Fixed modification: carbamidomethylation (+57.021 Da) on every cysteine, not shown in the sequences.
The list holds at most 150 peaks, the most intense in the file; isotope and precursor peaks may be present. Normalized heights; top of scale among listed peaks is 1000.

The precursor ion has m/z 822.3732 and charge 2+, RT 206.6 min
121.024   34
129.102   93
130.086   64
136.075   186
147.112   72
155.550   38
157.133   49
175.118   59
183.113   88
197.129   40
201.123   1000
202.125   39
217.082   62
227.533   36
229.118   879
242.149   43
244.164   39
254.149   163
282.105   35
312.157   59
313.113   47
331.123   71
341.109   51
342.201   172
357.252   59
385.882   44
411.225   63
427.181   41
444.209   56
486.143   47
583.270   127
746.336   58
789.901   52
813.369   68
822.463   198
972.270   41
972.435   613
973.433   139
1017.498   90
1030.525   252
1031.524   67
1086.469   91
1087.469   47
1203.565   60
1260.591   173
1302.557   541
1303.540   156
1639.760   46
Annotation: 147.112 -> y1, 583.270 -> y5, 746.336 -> y6, 972.435 -> y8, 1086.469 -> y9, 1302.557 -> y11, 229.118 -> b2, 342.201 -> b3, 129.102 -> y1-H2O, 130.086 -> y1-NH3, 411.225 -> b4-H2O, 201.123 -> a2, 813.369 -> prec-H2O++, 217.082 -> int(SE), 313.113 -> int(SEN-H2O), 331.123 -> int(SEN), 444.209 -> int(ISEN), 136.075 -> immonium Y, 202.125 -> a2 iso1, 973.433 -> y8 iso1, 1087.469 -> y9 iso1
Putative peptide: DLISENPEYSDSFK
Conf.: 99%
Chemical formula: C72H106N16O28 | Calculated mass: 1642.7362 Da | Mass error: -2.7 ppm | From protein: Coiled-coil domain-containing protein (TRIADDRAFT_64312, B3S9U3) | Neutral mass: 1642.732 Da | Residues whose order the peaks leave open: D1-L2, S4-E5, P7-E8, S10-F13

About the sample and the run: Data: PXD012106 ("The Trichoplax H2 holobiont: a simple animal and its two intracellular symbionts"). Species of origin: Trichoplax sp. H2. Conditions of this sample: material: whole animals. The digestion used trypsin. The peptide ions were fragmented by HCD; the mass spectrometer was Q Exactive.